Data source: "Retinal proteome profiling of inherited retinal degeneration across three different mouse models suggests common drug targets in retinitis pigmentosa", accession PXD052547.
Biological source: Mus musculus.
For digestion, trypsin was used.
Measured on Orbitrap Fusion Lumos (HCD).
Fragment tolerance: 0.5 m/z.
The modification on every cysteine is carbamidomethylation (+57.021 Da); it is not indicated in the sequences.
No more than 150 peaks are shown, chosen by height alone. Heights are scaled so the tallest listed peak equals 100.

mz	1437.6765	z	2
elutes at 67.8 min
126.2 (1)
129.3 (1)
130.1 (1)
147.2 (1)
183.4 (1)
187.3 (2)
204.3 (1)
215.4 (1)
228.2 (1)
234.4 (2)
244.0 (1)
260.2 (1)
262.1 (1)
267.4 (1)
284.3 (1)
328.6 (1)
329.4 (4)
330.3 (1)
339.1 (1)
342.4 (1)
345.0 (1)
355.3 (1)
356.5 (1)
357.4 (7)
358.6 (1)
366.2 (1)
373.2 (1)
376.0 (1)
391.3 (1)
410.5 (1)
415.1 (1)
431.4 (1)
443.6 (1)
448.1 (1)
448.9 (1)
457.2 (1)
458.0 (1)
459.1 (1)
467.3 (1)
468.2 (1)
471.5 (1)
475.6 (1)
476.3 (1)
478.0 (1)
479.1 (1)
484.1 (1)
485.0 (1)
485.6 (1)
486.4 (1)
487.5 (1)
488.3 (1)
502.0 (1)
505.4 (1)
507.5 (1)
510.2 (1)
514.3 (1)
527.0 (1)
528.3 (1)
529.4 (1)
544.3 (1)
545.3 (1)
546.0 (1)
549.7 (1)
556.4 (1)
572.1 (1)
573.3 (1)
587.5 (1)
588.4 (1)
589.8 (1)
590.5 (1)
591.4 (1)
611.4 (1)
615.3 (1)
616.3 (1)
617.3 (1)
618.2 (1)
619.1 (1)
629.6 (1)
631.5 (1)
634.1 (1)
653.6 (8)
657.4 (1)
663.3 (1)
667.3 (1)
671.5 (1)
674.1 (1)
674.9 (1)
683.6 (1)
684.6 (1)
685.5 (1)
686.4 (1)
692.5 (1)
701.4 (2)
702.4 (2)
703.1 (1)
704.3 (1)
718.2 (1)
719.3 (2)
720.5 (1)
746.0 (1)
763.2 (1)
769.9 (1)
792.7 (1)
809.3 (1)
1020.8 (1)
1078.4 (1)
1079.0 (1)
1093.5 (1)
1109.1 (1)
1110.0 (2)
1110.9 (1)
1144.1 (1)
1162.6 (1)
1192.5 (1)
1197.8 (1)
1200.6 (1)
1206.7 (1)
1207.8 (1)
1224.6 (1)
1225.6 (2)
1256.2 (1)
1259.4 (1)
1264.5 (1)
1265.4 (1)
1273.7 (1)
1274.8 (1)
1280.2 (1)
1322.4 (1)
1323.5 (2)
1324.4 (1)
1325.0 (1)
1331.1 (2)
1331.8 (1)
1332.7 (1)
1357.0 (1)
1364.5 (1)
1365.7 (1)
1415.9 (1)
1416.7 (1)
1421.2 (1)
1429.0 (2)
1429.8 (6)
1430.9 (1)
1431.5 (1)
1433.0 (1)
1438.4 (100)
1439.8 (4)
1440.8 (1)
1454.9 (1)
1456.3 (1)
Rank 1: TLNFNEEGDAEEAMVDNWRPAQPLK (prob. 0.99)
PTMs: none | Calculated monoisotopic mass: 2873.3290 Da | Error: +3.3 ppm | Bonds covered: 13 of 24 | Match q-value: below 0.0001 | Protein: Carbonic anhydrase 2 (Ca2, P00920) | Position in protein: 227-251 | Neutral mass: 2873.338 Da | Order taken from the database: T1-L2, E6-A13, M14-V15, N17-R19
Explained peaks: y1 (147.2), a2 (187.3), b2 (215.4), y2 (260.2), b3 (329.4), y3 (357.4), b4 (476.3), y4 (485.6), y5 (556.4), b5-NH3 (573.3), b5 (590.5), y6 (653.6), b6-H2O (701.4), b6-NH3 (702.4), y9 (1110.0), y9+i (1110.9), y10 (1224.6), y22(2+) (1273.7), y23(2+) (1331.1), parent-H2O(2+) (1429.0), y12 (1454.9)